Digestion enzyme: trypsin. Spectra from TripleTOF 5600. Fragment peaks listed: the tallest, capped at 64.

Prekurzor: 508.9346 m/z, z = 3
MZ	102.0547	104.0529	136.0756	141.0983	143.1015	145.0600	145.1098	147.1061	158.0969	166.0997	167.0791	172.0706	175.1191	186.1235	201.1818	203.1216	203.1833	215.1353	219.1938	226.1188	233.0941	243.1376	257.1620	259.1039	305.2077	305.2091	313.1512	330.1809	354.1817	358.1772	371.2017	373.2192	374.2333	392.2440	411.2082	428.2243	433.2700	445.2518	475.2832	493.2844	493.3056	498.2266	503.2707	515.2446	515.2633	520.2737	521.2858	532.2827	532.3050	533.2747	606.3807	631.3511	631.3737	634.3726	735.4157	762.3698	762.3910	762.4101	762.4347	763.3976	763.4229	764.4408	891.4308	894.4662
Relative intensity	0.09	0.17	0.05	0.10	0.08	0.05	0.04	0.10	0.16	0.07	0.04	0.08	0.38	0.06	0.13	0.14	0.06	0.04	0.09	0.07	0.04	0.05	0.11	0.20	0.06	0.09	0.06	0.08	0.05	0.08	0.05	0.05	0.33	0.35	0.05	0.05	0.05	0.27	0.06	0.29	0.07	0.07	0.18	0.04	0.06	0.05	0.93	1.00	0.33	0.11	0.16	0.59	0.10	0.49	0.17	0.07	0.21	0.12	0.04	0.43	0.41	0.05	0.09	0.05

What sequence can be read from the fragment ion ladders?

Precursor m/z 508.9346, charge 3+, neutral mass 1523.782 Da.

Reading the y ions from the C-terminus, with water plus a proton (19.018) as the start:
y1 175.1191: +156.1013 = R
y ion 445.2518: +270.1327 = tentatively N + R, order unknown
y ion 532.2827: +87.0309 = S
y ion 631.3511: +99.0684 = V
y ion 762.3910: +131.0399 = M
y ion 891.4308: +129.0398 = E
Subtracting the last y ion from MH+: 633.36 = residues not identified by this step

Reading from the N-terminal end, the b series starts at a proton (1.007):
b1 392.2440: +391.2367 = S with the terminal +304.21
b2 521.2858: +129.0418 = E
b3 634.3726: +113.0868 = L/I

From these steps alone: [iTRAQ8plex]-SELEMVS{270.1327}R. Mass does not tell L from I, so L stands for either.

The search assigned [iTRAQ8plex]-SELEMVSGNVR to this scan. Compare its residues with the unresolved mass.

GNV accounts for the 270.1327 gap (calc. 270.133).
Total: 1523.792 Da calculated, 1523.782 Da from the precursor.

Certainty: high, 99%
What each peak is:
y1	175.1191
y4	445.2518
y5	532.2827
y6	631.3511
y7	762.3910
y8	891.4308
b1	392.2440
b2	521.2858
b3	634.3726
y2-NH3	257.1620
y3-NH3	371.2017
y4-NH3	428.2243
y5-NH3	515.2633
a3	606.3807
int. SG	145.0600
int. GN	172.0706
int. SGN	259.1039
E immonium	102.0547
M immonium	104.0529